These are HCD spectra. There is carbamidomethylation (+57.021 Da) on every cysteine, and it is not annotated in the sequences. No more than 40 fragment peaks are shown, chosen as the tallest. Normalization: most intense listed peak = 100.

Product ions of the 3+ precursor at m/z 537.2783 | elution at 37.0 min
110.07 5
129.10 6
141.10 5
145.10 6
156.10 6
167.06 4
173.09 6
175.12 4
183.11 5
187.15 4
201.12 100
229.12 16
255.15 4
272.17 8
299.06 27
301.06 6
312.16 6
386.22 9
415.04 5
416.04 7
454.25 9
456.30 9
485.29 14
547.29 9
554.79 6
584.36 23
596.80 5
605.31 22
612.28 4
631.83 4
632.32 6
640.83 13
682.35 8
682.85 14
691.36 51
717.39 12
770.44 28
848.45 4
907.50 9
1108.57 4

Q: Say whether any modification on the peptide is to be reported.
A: None to report.

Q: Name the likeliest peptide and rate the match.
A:
  DITATSNHWVVNPR, 0.99

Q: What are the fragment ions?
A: 201.12 = a2 | 691.36 = y12^2 | 770.44 = y6 | 584.36 = y5 | 605.31 = y10^2 | 229.12 = b2 | 682.85 = y12-NH3^2 | 485.29 = y4 | 640.83 = y11^2 | 907.50 = y7 | 386.22 = y3 | 454.25 = y7^2 | 272.17 = y2 | 682.35 = y12-H2O^2 | 554.79 = y9^2 | 173.09 = int TA | 145.10 = int TA-CO | 632.32 = y11-NH3^2 | 312.16 = b3-H2O | 110.07 = H immonium | 596.80 = y10-NH3^2 | 255.15 = y2-NH3 | 175.12 = y1 | 631.83 = y11-H2O^2 | 1108.57 = y9

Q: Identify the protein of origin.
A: Bone morphogenetic protein 7 (BMP7, P18075), residues 227 to 240.

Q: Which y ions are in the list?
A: y1, y2, y3, y4, y5, y6, y7, y9, y10, y11 and y12.